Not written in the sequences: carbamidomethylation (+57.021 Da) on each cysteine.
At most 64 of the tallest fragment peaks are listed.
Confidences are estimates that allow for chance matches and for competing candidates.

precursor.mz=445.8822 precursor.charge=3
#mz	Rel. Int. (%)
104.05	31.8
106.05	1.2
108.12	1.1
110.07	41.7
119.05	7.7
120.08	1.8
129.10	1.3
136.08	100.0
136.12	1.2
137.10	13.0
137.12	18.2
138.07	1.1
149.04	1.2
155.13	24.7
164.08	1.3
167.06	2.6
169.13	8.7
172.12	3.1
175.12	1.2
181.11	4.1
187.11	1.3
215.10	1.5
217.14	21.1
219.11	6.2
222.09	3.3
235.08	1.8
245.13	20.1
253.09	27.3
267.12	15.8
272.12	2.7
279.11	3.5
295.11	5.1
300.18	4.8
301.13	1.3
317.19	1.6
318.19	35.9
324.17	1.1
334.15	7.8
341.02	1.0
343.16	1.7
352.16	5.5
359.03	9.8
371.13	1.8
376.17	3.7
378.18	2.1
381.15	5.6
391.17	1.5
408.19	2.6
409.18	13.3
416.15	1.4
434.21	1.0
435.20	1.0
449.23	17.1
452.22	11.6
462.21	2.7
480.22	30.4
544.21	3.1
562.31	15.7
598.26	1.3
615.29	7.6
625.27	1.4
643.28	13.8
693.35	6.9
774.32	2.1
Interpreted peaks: imm. Y = 136.08 | imm. H = 110.07 | y(2)+ = 318.19 | imm. M = 104.05 | b(5)+ = 480.22 | b(2)+ = 253.09 | y(1)+ = 155.13 | int(ML-CO) = 217.14 | int(ML) = 245.13 | y(1)-H2O+ = 137.12 | y(3)+ = 449.23 | int(YM-CO) = 267.12 | y(4)+ = 562.31 | b(6)+ = 643.28 | b(4)+ = 409.18 | a(5)+ = 452.22 | b(3)-H2O+ = 334.15 | a(6)+ = 615.29 | y(5)+ = 693.35 | b(3)+ = 352.16 | int(YM) = 295.11 | y(2)-H2O+ = 300.18 | int(MLM) = 376.17 | b(5)-H2O+ = 462.21 | int(DVG) = 272.12 | int(YML) = 408.19 | b(7)+ = 774.32 | b(2)-H2O+ = 235.08 | int(DVGA) = 343.16 | int(DV) = 215.10 | b(4)-H2O+ = 391.17 | b(6)-H2O+ = 625.27 | int(DV-CO) = 187.11 | a(3)+ = 324.17 | b(8)-H2O++ = 435.20
Assignment: HDVGAYMLMYK(+8) - high, 99%
Molecular formula: C54[13C]6H90N12[15N]2O16S2 | Precursor error: +0.4 ppm | Bonds covered: 9 of 10 | Protein's organism: Homo sapiens

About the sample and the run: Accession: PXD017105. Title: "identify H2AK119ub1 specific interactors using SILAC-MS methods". Biological source: Homo sapiens. Experimental condition: strain: HEK293T; material: nuclear extract pull-down; extract: mononucleosome pull-down, in-gel digest; bait: H2AK119ub1 mononucleosome and unmodified H2A mononucleosome mixed. The protein sample was treated with trypsin for digestion. The instrument was Q Exactive, and the fragmentation method was HCD.